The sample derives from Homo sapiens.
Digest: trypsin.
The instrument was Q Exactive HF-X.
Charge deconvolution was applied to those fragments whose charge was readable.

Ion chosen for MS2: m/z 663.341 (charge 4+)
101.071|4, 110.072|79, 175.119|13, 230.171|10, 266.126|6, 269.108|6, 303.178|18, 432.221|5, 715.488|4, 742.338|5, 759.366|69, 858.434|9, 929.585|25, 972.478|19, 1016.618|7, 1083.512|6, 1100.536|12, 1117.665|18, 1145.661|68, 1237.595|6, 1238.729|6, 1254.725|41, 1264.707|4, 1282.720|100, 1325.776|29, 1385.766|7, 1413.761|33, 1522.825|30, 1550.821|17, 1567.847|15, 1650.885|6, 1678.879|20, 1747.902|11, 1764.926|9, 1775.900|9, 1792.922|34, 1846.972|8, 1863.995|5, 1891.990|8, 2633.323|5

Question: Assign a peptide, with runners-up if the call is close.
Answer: [TMT6plex]-K[TMT6plex]QVDSEHMHQNVPTEEQR 99%

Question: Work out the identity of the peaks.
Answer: 1282.720 b7, 110.072 imm. H, 759.366 y6, 1145.661 b6, 1254.725 a7, 1792.922 b11, 1413.761 b8, 1522.825 a9, 929.585 b4, 1678.879 b10, 972.478 y8, 303.178 y2, 1117.665 a6, 1550.821 b9, 175.119 y1, 1100.536 y9, 230.171 tag ion, 1764.926 a11, 1775.900 b11-NH3, 858.434 y7, 1891.990 b12, 1385.766 a8, 1016.618 b5, 266.126 int(HQ), 1237.595 y10, 1083.512 y9-NH3, 1650.885 a10, 269.108 int(HM), 432.221 y3, 1863.995 a12, 742.338 y6-NH3, 101.071 imm. Q, 715.488 b2, 1264.707 b7-H2O

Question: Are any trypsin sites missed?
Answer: 1: after K1.